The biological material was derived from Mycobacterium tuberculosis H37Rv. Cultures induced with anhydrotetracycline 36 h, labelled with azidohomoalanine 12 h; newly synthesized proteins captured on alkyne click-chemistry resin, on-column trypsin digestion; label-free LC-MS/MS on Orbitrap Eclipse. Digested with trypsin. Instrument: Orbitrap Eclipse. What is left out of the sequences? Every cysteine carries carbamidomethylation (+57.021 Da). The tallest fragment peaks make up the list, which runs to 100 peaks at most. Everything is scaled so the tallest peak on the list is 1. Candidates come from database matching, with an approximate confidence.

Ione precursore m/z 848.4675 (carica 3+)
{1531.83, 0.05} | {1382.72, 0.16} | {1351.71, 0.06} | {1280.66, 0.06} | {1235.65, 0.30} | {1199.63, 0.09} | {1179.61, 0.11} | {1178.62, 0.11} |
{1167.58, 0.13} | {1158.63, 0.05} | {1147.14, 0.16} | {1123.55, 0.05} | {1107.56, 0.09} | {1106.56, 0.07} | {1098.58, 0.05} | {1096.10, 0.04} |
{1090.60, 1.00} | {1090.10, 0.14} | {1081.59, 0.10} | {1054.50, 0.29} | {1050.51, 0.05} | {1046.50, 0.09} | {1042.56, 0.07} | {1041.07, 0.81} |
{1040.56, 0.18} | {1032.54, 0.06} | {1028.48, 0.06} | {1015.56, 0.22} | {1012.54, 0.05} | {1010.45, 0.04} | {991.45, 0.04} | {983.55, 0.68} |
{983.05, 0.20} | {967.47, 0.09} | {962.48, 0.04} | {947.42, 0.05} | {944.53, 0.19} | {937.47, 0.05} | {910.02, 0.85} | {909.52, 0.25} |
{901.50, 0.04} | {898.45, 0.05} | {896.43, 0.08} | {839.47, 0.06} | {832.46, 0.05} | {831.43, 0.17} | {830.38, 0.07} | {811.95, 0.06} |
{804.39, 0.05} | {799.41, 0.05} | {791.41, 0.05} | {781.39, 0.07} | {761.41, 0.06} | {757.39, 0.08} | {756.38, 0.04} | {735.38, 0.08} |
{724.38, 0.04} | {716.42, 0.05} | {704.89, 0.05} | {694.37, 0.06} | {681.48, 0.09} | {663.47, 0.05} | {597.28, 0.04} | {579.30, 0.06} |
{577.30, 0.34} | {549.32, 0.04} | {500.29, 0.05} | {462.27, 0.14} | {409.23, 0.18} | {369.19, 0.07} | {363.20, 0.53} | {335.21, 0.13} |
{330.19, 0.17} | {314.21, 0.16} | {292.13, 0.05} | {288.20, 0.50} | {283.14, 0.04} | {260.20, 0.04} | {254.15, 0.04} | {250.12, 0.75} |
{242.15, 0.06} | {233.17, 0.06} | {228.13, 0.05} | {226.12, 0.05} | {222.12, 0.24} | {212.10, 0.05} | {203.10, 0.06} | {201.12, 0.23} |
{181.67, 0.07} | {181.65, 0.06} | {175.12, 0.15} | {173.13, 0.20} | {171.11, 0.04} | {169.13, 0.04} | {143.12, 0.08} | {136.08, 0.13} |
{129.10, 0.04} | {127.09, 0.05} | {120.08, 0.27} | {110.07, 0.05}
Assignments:
m/z 1090.60: y19^2+
m/z 910.02: y16^2+
m/z 1041.07: y18^2+
m/z 983.55: y17^2+
m/z 363.20: b6^2+
m/z 288.20: y2
m/z 120.08: immonium F
m/z 201.12: internal-VT
m/z 173.13: internal-VT-CO
m/z 1147.14: y20^2+
m/z 314.21: internal-VTL
m/z 175.12: y1
m/z 1081.59: y19-H2O^2+
m/z 967.47: y8-H2O
m/z 757.39: y6
m/z 143.12: internal-LG-CO
m/z 369.19: internal-RPN(deam)
m/z 1351.71: y11
m/z 761.41: y13^2+
m/z 1032.54: y18-NH3^2+
m/z 811.95: y14^2+
m/z 110.07: immonium H
m/z 226.12: internal-PQ
m/z 704.89: y12^2+
m/z 171.11: internal-LG
m/z 901.50: y16-NH3^2+
Peptide call: LHLVDFPVTLGIRPN(deam)IPQEDLR
Reliability: 0.60
Could also be: -
Measured neutral mass: 2542.381 Da